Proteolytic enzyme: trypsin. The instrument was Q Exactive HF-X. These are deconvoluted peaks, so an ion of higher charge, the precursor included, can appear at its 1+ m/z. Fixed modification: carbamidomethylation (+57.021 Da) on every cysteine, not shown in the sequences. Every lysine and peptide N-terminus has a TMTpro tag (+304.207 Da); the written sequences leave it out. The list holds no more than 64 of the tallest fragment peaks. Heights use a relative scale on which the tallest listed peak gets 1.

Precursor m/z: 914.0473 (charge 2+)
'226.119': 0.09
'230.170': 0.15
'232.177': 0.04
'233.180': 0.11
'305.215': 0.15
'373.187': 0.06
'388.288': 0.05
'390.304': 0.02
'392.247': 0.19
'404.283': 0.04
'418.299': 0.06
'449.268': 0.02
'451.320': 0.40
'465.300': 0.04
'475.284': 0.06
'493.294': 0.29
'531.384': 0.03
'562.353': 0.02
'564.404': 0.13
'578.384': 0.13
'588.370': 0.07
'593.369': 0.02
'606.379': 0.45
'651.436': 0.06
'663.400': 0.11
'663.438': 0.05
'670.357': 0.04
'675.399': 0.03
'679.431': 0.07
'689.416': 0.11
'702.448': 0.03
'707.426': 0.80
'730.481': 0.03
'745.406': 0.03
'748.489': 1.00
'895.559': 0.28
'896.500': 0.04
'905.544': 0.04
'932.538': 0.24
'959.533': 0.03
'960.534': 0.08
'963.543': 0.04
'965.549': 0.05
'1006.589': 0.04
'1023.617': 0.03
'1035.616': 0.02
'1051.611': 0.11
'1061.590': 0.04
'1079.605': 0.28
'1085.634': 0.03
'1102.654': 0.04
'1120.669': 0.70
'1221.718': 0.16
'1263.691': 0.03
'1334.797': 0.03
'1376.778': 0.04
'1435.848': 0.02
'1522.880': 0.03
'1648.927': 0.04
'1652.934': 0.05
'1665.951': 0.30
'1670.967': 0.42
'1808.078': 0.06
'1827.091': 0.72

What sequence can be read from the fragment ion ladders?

From precursor m/z 914.0473 and charge 2+, the neutral mass comes to 1826.080 Da.

The y series goes from the C-terminus, and its starting value is water plus a proton (19.018):
y1 451.320: +432.302 = K(+304.21)
y2 564.404: +113.084 = L/I
y3 651.436: +87.032 = S
y4 748.489: +97.053 = P
y5 895.559: +147.070 = F
y6 1023.617: +128.058 = Q
y7 1120.669: +97.052 = P
y8 1221.718: +101.049 = T
y9 1334.797: +113.079 = L/I
y10 1435.848: +101.051 = T
Spacing between the final y ion and MH+: 391.24 = S with the terminal +304.21

b ladder from the N-terminus, baseline proton = 1.007:
b1 392.247: +391.240 = S with the terminal +304.21
b2 493.294: +101.047 = T
b3 606.379: +113.085 = L/I
b4 707.426: +101.047 = T
b6 932.538: +225.112 = perhaps P + Q (order unknown)
b7 1079.605: +147.067 = F
b9 1263.691: +184.086 = perhaps P + S (order unknown)
b10 1376.778: +113.087 = L/I
Gap from the last b ion to MH+ - H2O: 432.30 = K(+304.21)

The spectrum is assigned to STITPQFPSLK, calculated mass 1826.080 Da. Telling L from I takes more than these masses.

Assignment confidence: 99%
What each peak is: 226.119 = internal-PQ, 305.215 = tag ion, 373.187 = internal-PQF, 392.247 = b1+, 451.320 = y1+, 465.300 = a2+, 475.284 = b2-H2O+, 493.294 = b2+, 564.404 = y2+, 578.384 = a3+, 588.370 = b3-H2O+, 606.379 = b3+, 651.436 = y3+, 670.357 = internal-PQFPSL, 679.431 = a4+, 689.416 = b4-H2O+, 707.426 = b4+, 730.481 = y4-H2O+, 748.489 = y4+, 895.559 = y5+, 932.538 = b6+, 1006.589 = y6-NH3+, 1023.617 = y6+, 1051.611 = a7+, 1061.590 = b7-H2O+, 1079.605 = b7+, 1102.654 = y7-H2O+, 1120.669 = y7+, 1221.718 = y8+, 1263.691 = b9+, 1334.797 = y9+, 1376.778 = b10+, 1435.848 = y10+, 1827.091 = precursor+